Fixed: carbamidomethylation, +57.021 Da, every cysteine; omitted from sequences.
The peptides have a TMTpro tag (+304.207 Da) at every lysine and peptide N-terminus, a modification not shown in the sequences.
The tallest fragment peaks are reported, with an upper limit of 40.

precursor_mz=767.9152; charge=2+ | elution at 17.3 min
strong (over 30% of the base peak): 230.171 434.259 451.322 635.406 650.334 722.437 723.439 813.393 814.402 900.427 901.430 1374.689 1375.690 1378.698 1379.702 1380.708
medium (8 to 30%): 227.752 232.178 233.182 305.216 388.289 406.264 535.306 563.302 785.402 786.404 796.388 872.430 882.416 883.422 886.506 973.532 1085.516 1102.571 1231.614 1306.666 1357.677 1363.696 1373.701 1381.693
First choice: EESYSPSK (0.99)
Modified residues: only the fixed ones
Elemental formula: C55[13C]14H109N11[15N]4O23
Theoretical neutral mass: 1533.8172 Da
Error: -0.9 ppm
Matched intensity: 36%
Cleavages seen: 6 of 7
Peak identities:
m/z 451.322: y1
m/z 635.406: y3
m/z 722.437: y4
m/z 434.259: b1
m/z 563.302: b2
m/z 650.334: b3
m/z 813.393: b4
m/z 900.427: b5
m/z 882.416: b5-H2O
m/z 406.264: a1
m/z 535.306: a2
m/z 785.402: a4
m/z 872.430: a5
m/z 305.216: intact tag

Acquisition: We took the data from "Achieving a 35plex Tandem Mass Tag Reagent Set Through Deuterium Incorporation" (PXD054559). The sample analysed here came from Homo sapiens. Cell lysis in 8 M urea/EPPS, reduction (TCEP), alkylation (iodoacetamide), chloroform-methanol precipitation, Lys-C/trypsin digestion, TMTpro/TMTproD labelling with bridge channel, pooling, Sep-Pak desalting; Orbitrap Exploris 480 / Eclipse LC-MS/MS. Conditions of this sample: material: cells. Protease used: trypsin. The spectra were recorded with HCD fragmentation.